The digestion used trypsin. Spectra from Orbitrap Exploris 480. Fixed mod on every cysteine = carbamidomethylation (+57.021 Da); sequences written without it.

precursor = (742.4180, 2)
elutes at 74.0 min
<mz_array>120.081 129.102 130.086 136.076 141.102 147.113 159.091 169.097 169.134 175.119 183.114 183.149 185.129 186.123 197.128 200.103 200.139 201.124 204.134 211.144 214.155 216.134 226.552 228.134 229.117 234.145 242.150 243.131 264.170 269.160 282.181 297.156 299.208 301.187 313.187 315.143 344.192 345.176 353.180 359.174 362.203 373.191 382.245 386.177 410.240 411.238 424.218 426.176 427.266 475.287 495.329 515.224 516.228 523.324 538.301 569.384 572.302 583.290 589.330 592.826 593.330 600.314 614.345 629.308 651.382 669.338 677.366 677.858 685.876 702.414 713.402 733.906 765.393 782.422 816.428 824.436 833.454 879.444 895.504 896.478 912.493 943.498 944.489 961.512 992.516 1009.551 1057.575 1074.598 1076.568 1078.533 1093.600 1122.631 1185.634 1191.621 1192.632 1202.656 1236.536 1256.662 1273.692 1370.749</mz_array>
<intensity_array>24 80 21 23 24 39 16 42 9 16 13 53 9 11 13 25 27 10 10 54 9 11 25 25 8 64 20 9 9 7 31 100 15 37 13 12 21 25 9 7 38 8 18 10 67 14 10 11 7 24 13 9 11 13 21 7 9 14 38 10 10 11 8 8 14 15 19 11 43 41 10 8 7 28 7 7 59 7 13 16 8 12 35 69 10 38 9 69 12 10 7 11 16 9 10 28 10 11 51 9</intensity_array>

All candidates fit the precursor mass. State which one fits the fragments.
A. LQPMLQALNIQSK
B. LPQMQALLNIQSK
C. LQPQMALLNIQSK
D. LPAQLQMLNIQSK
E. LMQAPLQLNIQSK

Answer: D

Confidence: firm
Annotated peaks:
- y1, 147.113
- y2, 234.145
- y3, 362.203
- y4, 475.287
- y5, 589.330
- y6, 702.414
- y7, 833.454
- y8, 961.512
- y9, 1074.598
- y10, 1202.656
- y11, 1273.692
- y12, 1370.749
- y12++, 685.876
- b2, 211.144
- b3, 282.181
- b4, 410.240
- b5, 523.324
- b6, 651.382
- b7, 782.422
- b8, 895.504
- b9, 1009.551
- b10, 1122.631
- y1-H2O, 129.102
- y1-NH3, 130.086
- y2-H2O, 216.134
- y3-H2O, 344.192
- y3-NH3, 345.176
- y5-NH3, 572.302
- y7-NH3, 816.428
- y8-H2O, 943.498
- y8-NH3, 944.489
- y9-NH3, 1057.575
- y10-NH3, 1185.634
- y10-H2O++, 592.826
- y11-NH3, 1256.662
- y12-NH3++, 677.366
- b3-H2O, 264.170
- b7-NH3, 765.393
- b9-NH3, 992.516
- a2, 183.149
- a4, 382.245
- a5, 495.329
- precursor-NH3++, 733.906
- internal PA-CO, 141.102
- internal PA, 169.097
- internal AQ, 200.103
- internal LN-CO, 200.139
- internal QL-CO, 214.155
- internal LN, 228.134
- internal QL, 242.150
- internal PAQ, 297.156
- internal AQL, 313.187
- internal MLN, 359.174
- internal LQM, 373.191
- internal PAQLQ, 538.301
- internal PAQLQM, 669.338
- y10-H2O++ 13C, 593.330